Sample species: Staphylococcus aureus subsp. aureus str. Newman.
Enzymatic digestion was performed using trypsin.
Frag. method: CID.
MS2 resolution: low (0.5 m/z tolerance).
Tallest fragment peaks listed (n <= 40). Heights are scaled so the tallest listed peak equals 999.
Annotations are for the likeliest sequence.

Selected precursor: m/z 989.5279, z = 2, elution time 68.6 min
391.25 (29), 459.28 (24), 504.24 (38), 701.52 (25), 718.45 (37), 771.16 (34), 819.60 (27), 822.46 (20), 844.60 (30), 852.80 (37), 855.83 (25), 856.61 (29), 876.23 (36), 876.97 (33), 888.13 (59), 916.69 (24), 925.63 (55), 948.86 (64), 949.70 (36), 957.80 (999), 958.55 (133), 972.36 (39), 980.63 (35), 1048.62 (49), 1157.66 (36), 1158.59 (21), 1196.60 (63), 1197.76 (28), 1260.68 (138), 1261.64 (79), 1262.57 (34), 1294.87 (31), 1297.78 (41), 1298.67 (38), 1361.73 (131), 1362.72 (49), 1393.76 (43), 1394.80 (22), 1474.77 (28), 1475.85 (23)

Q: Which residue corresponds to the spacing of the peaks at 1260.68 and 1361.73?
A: The step is 101.05; threonine (T) has residue mass 101.05 and matches it.

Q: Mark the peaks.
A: y11 = 1260.68, y12 = 1361.73, y11 iso1 = 1261.64, y9 = 1048.62, y12 iso1 = 1362.72, b12 = 1393.76, b4 = 504.24, b6 = 718.45, b10 = 1157.66, p-H2O++ = 980.63, b11 = 1294.87, y13 = 1474.77, y14++ = 819.60, b6-NH3 = 701.52, y13 iso1 = 1475.85, b12 iso1 = 1394.80, b10 iso1 = 1158.59

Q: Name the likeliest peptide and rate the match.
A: LLNYITPDKVHVM[Oxidation]YAGK [confident, 99%]

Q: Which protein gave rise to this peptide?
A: FeS assembly ATPase SufC (sufC, A0A0H3K7Q2), residues 208 to 224.

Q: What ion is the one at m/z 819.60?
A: At m/z 819.60 the ion is y14++, which denotes the last 14 residues (YITPDKVHVMYAGK), charge 2+.

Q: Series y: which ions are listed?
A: y9, y11, y12, y13 and y14.

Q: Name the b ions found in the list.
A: b4, b6, b10, b11 and b12.